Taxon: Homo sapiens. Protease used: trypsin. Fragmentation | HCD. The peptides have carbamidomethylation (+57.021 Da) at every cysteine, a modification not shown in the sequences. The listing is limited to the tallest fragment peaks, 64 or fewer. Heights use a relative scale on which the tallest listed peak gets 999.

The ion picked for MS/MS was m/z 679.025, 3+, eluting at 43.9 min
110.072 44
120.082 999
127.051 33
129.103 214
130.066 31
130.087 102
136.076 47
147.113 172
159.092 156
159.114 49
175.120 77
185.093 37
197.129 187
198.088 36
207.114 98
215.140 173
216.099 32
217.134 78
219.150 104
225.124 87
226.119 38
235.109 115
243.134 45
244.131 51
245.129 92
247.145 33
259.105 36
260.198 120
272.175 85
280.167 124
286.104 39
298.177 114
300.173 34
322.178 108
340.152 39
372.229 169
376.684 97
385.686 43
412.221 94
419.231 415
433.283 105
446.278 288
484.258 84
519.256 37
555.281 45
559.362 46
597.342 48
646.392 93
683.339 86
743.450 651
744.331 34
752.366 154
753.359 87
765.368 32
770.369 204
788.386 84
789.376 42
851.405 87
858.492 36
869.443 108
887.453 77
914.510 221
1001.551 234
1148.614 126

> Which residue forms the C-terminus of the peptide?
Lysine (K)

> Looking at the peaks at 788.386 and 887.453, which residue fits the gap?
The spacing comes out at 99.067. That corresponds to valine (V), residue mass 99.068.

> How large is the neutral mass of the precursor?
2034.053 Da, obtained as 3 × (m/z − 1.00728).

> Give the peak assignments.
{"immonium F": 120.082, "y6": 743.450, "y3": 446.278, "y9": 1001.551, "y8": 914.510, "y1-H2O": 129.103, "b7-H2O": 770.369, "a2": 215.140, "y1": 147.113, "y6 2+": 372.229, "immonium W": 159.092, "y10": 1148.614, "PSI-H2O internal": 280.167, "y2": 260.198, "FS internal": 235.109, "PSI internal": 298.177, "b8-H2O": 869.443, "VF-CO internal": 219.150, "y1-NH3": 130.087, "FS-CO internal": 207.114, "NPSI internal": 412.221, "y5": 646.392, "b2-H2O": 225.124, "b6-H2O": 683.339, "IW-CO internal": 272.175, "b7": 788.386, "PSIW internal": 484.258, "b8": 887.453, "DK internal": 244.131, "PSIWL internal": 597.342, "y4": 559.362, "b5-H2O": 555.281, "b2": 243.134, "b7-H2O 2+": 385.686, "b3-H2O": 340.152, "PS internal": 185.093, "SGN internal": 259.105, "SQ-H2O internal": 198.088, "IW internal": 300.173, "VF internal": 247.145, "SQ internal": 216.099}

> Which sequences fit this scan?
ELDKSQSVFSGNPSIWLK (very high, 99%)

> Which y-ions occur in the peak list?
y1, y2, y3, y4, y5, y6, y8, y9 and y10.